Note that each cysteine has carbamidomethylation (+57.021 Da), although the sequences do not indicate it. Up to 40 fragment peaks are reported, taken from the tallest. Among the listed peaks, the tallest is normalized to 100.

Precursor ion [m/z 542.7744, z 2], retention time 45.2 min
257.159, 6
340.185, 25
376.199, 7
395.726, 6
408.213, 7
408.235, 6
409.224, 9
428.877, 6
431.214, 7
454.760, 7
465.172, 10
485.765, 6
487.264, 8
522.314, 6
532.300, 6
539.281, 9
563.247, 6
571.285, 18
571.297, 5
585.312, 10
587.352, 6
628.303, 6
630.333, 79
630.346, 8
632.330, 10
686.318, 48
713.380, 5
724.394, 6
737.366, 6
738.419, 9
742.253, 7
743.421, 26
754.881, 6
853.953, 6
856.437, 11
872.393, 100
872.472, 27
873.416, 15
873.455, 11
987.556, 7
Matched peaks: y(4) (571.285) | y(5) (686.318) | y(6) (872.393)
Ranking:
  VIWDYFNK (confidence 0.90)
PTMs: none
Elemental formula: C54H73N11O13
Precursor mass error: -4.3 ppm
Cleavages seen: 3 of 7
From protein: Beta-lactamase (bla-A, A0A3M7L7C7)
Precursor neutral mass: 1083.534 Da
Residues the ladder does not order: V1-I2, Y5-K8

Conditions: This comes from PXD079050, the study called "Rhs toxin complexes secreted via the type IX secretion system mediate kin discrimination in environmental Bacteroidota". Source species: Chryseobacterium nematophagum. The sample: material: culture supernatant (secreted proteins); time: overnight culture; extract: TCA precipitation. Cleaved with trypsin. Mass spectrometer used: timsTOF HT.